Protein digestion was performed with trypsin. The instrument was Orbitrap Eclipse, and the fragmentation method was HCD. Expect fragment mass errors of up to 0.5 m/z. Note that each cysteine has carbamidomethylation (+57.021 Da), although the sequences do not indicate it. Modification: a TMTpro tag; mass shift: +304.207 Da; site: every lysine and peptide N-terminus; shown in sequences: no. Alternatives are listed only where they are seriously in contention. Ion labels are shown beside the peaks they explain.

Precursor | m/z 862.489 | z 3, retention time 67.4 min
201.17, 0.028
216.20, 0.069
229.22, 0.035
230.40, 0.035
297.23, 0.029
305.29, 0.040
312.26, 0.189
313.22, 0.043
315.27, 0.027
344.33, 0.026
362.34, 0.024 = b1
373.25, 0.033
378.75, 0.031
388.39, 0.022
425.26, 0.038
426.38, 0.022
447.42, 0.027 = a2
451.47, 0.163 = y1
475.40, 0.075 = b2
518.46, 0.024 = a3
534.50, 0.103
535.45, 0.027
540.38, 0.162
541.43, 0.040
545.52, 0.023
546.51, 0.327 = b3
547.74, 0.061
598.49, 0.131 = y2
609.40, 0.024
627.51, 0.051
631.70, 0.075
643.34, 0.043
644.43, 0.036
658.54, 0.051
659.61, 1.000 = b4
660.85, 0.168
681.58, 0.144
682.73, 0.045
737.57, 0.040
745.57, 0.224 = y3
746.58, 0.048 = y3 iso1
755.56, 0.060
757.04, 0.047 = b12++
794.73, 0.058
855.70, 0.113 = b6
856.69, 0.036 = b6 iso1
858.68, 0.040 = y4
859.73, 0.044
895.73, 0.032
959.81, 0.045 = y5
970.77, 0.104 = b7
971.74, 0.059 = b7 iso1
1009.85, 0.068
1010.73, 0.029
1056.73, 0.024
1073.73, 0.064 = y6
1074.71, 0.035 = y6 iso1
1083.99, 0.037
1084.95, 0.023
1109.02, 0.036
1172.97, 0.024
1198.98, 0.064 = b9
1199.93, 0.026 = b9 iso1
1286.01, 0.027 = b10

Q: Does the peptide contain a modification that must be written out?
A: Yes. Reportable: oxidation on M17.

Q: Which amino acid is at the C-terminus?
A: Lysine [K].

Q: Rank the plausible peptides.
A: {"GIAIPVDLDSQVNTLFM(+15.99)K": "99%"}